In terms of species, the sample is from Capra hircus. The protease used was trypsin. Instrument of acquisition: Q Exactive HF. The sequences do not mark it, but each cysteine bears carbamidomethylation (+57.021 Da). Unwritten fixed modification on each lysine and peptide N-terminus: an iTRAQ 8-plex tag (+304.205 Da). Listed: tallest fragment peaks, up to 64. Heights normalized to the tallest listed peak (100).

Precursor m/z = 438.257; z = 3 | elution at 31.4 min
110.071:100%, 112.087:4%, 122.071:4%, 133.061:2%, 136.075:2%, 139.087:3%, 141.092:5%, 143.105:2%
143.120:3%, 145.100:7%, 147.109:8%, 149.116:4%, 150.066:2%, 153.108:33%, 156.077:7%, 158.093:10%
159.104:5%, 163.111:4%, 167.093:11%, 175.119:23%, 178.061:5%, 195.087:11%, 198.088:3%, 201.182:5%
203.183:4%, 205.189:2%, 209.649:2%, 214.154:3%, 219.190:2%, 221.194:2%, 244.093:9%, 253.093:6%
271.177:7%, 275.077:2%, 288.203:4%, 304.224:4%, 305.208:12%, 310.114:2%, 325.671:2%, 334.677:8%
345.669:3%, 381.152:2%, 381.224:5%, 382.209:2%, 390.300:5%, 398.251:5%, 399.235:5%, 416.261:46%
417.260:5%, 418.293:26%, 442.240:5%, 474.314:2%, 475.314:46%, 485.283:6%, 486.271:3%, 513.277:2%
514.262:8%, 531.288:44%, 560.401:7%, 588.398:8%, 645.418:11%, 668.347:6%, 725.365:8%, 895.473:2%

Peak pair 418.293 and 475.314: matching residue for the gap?
A difference of 57.021 is observed; it matches glycine (G), residue mass 57.021.

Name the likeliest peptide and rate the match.
LGLGHN[Deamidated]QIR
Certainty: very strong, 99%
Also possible: n/a

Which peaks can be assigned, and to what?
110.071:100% imm H, 112.087:4% imm R-NH3, 122.071:4% ?, 133.061:2% ?, 136.075:2% ?, 139.087:3% ?, 141.092:5% ?, 143.105:2% ?
143.120:3% ?, 145.100:7% ?, 147.109:8% ?, 149.116:4% ?, 150.066:2% ?, 153.108:33% ?, 156.077:7% ?, 158.093:10% y1-NH3
159.104:5% ?, 163.111:4% ?, 167.093:11% internal-GH-CO, 175.119:23% y1, 178.061:5% ?, 195.087:11% internal-GH, 198.088:3% ?, 201.182:5% ?
203.183:4% ?, 205.189:2% ?, 209.649:2% ?, 214.154:3% ?, 219.190:2% ?, 221.194:2% ?, 244.093:9% internal-N[Deamidated]Q, 253.093:6% internal-HN[Deamidated]
271.177:7% y2-NH3, 275.077:2% ?, 288.203:4% y2, 304.224:4% ?, 305.208:12% ?, 310.114:2% internal-GHN[Deamidated], 325.671:2% ?, 334.677:8% y5 2+
345.669:3% ?, 381.152:2% internal-HN[Deamidated]Q, 381.224:5% ?, 382.209:2% ?, 390.300:5% a1, 398.251:5% y3-H2O, 399.235:5% y3-NH3, 416.261:46% y3
417.260:5% ?, 418.293:26% b1, 442.240:5% ?, 474.314:2% ?, 475.314:46% b2, 485.283:6% ?, 486.271:3% ?, 513.277:2% y4-H2O
514.262:8% y4-NH3, 531.288:44% y4, 560.401:7% a3, 588.398:8% b3, 645.418:11% b4, 668.347:6% y5, 725.365:8% y6, 895.473:2% y8

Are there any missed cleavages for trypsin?
There are none.

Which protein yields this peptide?
Biglycan (BGN, A0A452DTM3), residues 263 to 271.

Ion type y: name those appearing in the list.
y1, y2, y3, y4, y5, y6 and y8.